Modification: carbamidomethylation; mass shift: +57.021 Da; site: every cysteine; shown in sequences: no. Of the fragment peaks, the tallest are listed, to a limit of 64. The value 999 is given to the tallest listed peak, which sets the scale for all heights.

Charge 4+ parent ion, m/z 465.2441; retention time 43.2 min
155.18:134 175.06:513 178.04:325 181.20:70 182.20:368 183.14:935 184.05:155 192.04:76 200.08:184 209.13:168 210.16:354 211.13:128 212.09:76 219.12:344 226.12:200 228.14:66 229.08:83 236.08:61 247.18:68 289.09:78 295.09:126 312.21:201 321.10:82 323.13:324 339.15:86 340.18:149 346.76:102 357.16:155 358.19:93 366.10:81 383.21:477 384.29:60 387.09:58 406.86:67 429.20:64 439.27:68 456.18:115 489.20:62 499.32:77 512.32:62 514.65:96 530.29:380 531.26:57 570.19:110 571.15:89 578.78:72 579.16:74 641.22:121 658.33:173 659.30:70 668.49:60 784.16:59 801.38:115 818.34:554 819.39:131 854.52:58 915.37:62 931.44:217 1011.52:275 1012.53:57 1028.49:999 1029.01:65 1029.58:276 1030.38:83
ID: QVFVNNKPICQFAHR, probability 0.99
PTMs: only the fixed ones
Precursor error: +0.3 ppm
Matched intensity: 49%
Bonds covered: 10 of 14
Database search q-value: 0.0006
Neutral mass: 1856.947 Da
Fragment ions: 175.06 y1; 192.04 y3²⁺; 200.08 a2; 210.16 b2-H2O; 228.14 b2; 295.09 y2-NH3; 312.21 y2; 357.16 b3-H2O; 366.10 y3-NH3; 383.21 y3; 384.29 y3+i; 406.86 b7-H2O²⁺; 456.18 b4-H2O or b8-NH3²⁺; 514.65 y8²⁺; 530.29 y4; 531.26 y4+i; 578.78 y9²⁺; 641.22 y5-NH3; 658.33 y5; 659.30 y5+i; 801.38 y6-NH3; 818.34 y6; 819.39 y6+i; 931.44 y7; 1028.49 y8

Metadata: The protease here was trypsin. MS/MS fragmentation: HCD. Fragment m/z values are accurate only to about 0.5.